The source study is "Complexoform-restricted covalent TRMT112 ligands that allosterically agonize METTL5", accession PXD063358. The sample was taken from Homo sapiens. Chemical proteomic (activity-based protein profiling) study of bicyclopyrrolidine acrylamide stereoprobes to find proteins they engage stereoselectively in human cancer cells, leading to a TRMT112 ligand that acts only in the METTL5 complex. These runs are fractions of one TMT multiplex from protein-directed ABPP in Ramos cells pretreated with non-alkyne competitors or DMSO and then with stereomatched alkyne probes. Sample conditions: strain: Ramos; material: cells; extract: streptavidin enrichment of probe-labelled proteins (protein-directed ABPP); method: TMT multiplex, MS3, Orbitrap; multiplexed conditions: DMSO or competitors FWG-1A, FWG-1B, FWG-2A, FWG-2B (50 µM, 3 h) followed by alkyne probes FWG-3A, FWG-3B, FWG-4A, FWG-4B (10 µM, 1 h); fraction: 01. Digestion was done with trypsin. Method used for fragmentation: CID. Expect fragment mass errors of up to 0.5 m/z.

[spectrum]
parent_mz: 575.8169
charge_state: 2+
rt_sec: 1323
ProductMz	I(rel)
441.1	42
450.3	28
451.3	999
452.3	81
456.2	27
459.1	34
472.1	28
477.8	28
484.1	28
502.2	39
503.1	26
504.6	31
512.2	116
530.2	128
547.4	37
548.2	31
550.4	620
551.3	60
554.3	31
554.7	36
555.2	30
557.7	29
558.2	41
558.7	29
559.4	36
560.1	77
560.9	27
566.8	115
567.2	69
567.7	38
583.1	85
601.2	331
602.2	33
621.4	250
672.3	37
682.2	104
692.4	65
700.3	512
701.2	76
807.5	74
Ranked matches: {"EDVDAAVK(tmtpro)": "99%"}
Error: -0.8 ppm | Protein match: Bifunctional glutamate/proline--tRNA ligase (EPRS1, P07814) | Protein positions: 775-782 | Organism: Homo sapiens
Peak labels:
451.3: y_1
550.4: y_2
700.3: b_7
601.2: b_6
621.4: y_3
530.2: b_5
512.2: b_5-H2O
566.8: parent-H2O++
682.2: b_7-H2O
583.1: b_6-H2O
452.3: y_1 iso1
701.2: b_7 iso1
807.5: y_5
692.4: y_4
551.3: y_2 iso1
441.1: b_4-H2O
602.2: b_6 iso1